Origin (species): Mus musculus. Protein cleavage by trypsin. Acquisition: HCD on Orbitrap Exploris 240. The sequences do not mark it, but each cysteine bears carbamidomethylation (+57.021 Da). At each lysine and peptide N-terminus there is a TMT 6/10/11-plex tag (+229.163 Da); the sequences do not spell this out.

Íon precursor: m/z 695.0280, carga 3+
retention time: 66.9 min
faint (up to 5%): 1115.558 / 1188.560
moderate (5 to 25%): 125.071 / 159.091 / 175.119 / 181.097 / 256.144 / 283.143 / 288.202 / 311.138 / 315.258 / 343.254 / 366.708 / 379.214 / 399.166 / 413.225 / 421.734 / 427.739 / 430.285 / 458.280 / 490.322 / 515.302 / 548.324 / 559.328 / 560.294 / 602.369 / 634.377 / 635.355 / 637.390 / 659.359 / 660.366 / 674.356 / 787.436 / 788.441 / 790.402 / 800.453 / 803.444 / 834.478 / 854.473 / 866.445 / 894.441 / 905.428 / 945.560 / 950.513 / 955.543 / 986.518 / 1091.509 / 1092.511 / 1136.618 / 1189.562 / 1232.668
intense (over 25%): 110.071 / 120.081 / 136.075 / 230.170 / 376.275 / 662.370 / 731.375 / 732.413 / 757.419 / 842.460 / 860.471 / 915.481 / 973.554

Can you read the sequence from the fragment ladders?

Precursor m/z 695.0280, charge 3+, neutral mass 2082.062 Da.

The y-ion series, read from the C-terminus, with a start of 19.018 (water plus a proton):
y1 175.119: +156.101 = R
y2 288.202: +113.083 = L/I
y(n) 660.366: +372.164 = tentatively W + W
y(n) 757.419: +97.053 = P
y(n) 854.473: +97.054 = P
Last y ion to MH+: 1228.60 = a gap, not read here

b series, N-terminal end first, starting from the mass of a proton (1.007):
b1 343.254: +342.247 = L/I with the terminal +229.16
b2 490.322: +147.068 = F
b3 637.390: +147.068 = F
b4 800.453: +163.063 = Y
b5 915.481: +115.028 = D
b6 986.518: +71.037 = A
b7 1115.558: +129.040 = E

Given the precursor mass, the b ion at 1115.558 and the y ion at 854.473 break bonds that are 114.05 apart: N

Result: LFFYDAENPP{372.164}LR, incomplete where a mass is shown. Mass does not tell L from I, so L stands for either.

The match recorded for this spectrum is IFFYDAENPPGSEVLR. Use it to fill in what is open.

Gap 372.164 -> GSEV (372.164)
Total: 2082.062 Da calculated, 2082.062 Da from the precursor.

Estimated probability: 99%
Peak identities: 136.075 -> immonium Y, 120.081 -> immonium F, 230.170 -> intact tag, 757.419 -> y7, 915.481 -> b5, 854.473 -> y8, 343.254 -> b1, 175.119 -> y1, 637.390 -> b3, 490.322 -> b2, 660.366 -> y6, 427.739 -> y8++, 986.518 -> b6, 379.214 -> y7++, 288.202 -> y2, 315.258 -> a1, 800.453 -> b4, 1115.558 -> b7